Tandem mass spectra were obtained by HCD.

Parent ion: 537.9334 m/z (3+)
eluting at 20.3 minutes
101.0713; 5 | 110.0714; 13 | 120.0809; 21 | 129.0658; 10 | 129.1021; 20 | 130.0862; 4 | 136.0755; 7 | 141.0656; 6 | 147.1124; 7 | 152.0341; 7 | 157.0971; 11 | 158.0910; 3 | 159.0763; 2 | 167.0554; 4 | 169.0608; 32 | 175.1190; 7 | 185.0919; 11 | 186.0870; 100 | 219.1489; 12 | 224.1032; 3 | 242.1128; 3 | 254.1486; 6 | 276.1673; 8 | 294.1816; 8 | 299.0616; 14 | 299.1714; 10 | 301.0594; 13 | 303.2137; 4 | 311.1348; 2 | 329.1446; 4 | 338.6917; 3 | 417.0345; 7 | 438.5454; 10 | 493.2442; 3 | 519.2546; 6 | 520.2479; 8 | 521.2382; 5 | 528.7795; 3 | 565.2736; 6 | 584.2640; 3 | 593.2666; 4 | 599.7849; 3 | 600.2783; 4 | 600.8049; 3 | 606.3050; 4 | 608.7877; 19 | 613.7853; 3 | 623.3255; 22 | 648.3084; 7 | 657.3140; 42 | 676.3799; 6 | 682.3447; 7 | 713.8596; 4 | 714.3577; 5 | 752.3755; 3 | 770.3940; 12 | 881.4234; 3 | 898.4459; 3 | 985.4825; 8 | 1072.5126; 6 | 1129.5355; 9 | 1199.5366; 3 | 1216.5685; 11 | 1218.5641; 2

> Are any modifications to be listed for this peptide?
No modification to report.

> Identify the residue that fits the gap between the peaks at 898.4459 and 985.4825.
The gap amounts to 87.0366; the matching residue is serine (S) at residue mass 87.0320.

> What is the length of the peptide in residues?
Number of residues: 16.

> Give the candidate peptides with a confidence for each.
GQLPSGSSQFPHGQKG, 0.99

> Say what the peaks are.
101.0713 is imm Q | 110.0714 is imm H | 120.0809 is imm F | 157.0971 is PS-CO internal | 158.0910 is a2 | 169.0608 is b2-NH3 | 185.0919 is PS internal | 186.0870 is b2 | 224.1032 is PSG-H2O internal | 242.1128 is PSG internal | 299.1714 is b3 | 329.1446 is PSGS internal | 438.5454 is y13^3 | 493.2442 is y9^2 | 565.2736 is y11^2 | 599.7849 is y12-H2O^2 | 600.2783 is y12-NH3^2 | 608.7877 is y12^2 | 623.3255 is y6 | 648.3084 is y13-H2O^2 | 657.3140 is y13^2 | 713.8596 is y14^2 | 714.3577 is y14^2 isotope | 770.3940 is y7 | 881.4234 is y8-NH3 | 898.4459 is y8 | 985.4825 is y9 | 1072.5126 is y10 | 1129.5355 is y11 | 1199.5366 is y12-NH3 | 1216.5685 is y12